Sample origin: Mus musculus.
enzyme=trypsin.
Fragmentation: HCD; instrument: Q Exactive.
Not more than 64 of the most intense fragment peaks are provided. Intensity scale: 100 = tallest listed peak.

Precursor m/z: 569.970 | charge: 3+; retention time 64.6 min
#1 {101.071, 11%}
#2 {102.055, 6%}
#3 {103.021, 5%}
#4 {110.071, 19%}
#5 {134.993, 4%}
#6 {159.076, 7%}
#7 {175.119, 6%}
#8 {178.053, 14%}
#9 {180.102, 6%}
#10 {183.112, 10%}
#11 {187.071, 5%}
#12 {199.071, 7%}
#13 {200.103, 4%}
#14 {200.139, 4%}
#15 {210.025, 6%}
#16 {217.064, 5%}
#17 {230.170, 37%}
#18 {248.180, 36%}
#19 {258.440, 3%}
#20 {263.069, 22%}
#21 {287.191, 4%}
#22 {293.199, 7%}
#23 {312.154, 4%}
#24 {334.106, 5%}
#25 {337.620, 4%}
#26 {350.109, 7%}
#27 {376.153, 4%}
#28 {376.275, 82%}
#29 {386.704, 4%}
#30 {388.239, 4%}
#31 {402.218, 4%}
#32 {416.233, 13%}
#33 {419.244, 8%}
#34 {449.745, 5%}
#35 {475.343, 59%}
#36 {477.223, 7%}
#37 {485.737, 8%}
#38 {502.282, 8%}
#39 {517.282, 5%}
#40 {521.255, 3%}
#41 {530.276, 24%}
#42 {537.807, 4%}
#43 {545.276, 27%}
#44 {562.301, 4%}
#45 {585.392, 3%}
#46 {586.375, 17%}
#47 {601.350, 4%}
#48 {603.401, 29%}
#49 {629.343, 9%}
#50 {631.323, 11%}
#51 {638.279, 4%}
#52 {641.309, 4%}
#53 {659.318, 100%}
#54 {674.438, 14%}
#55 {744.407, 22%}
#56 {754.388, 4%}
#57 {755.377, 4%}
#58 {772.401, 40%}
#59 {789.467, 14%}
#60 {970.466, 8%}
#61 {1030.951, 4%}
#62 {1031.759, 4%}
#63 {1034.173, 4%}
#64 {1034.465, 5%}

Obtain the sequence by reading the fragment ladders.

Precursor: m/z 569.970; charge: 3+; neutral mass: 1706.888 Da.

y-ion series, C-terminus onward, starting at 19.018 (water plus a proton):
y1 376.275: +357.257 = K(+229.16)
y2 475.343: +99.068 = V
y3 603.401: +128.058 = Q
y4 674.438: +71.037 = A
y5 789.467: +115.029 = D
Last y ion to MH+: 918.43 = a gap, left open

b ions: N-terminus first, starting mass one proton (1.007):
b1 287.191: +286.184 = G with the terminal +229.16
b2 416.233: +129.042 = E
b3 545.276: +129.043 = E
b4 659.318: +114.042 = N
b5 772.401: +113.083 = L/I
b7 1034.465: +262.064 = a gap that may be D + M(+15.99), or M + M (this step gives no order)

Given the precursor mass, the b ion at 772.401 and the y ion at 789.467 break bonds that are 147.03 apart: M(+15.99)

This spectrum was matched to (+229.16)-GEENLM(+15.99)DAQVK(+229.16), which has a computed mass of 1706.891 Da. The mass differences alone cannot distinguish L from I.

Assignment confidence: 99%
Peaks accounted for: {"376.28": "y1", "475.34": "y2", "603.40": "y3", "674.44": "y4", "789.47": "y5", "287.19": "b1", "416.23": "b2", "545.28": "b3", "659.32": "b4", "772.40": "b5", "1034.47": "b7", "585.39": "y3-H2O", "586.38": "y3-NH3", "641.31": "b4-H2O", "754.39": "b5-H2O", "755.38": "b5-NH3", "970.47": "b7-CH4SO", "388.24": "a2", "517.28": "a3", "631.32": "a4", "744.41": "a5", "159.08": "internal DA-CO", "187.07": "internal DA", "200.10": "internal AQ", "263.07": "internal M(+15.99)D", "334.11": "internal M(+15.99)DA", "376.15": "internal LM(+15.99)D", "101.07": "Imm-Q", "102.06": "Imm-E", "230.17": "tag ion"}